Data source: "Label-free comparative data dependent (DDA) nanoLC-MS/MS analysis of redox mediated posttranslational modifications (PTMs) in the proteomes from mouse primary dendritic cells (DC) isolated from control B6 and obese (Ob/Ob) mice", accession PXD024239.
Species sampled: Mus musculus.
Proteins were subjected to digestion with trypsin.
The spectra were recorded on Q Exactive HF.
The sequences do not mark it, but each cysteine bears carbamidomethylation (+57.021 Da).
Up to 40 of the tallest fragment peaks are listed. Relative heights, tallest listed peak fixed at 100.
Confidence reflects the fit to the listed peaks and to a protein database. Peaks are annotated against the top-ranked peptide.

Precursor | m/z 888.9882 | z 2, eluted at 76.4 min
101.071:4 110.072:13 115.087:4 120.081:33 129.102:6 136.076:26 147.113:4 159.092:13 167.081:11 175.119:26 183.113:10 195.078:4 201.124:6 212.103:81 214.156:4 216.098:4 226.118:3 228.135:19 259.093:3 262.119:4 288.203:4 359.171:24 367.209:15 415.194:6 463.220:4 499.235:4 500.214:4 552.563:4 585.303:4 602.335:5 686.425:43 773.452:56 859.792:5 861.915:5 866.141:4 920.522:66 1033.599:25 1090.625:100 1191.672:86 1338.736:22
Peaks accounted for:
  120.081 imm(F)
  175.119 y1
  183.113 SL-H2O internal
  201.124 SL internal
  212.103 NP internal
  228.135 b2
  262.119 NF internal
  288.203 y2
  359.171 PNF internal
  686.425 y6
  773.452 y7
  920.522 y8
  1033.599 y9
  1090.625 y10
  1191.672 y11
  1338.736 y12
First choice: LNPNFTGLFSPLTSLR (prob. 0.99)
Elemental formula: C82H129N21O23 | Calculated monoisotopic mass: 1775.9570 Da | Measured neutral mass: 1775.962 Da | Order not fixed by the main ion series: L1-N2, P3-N4, P11-S14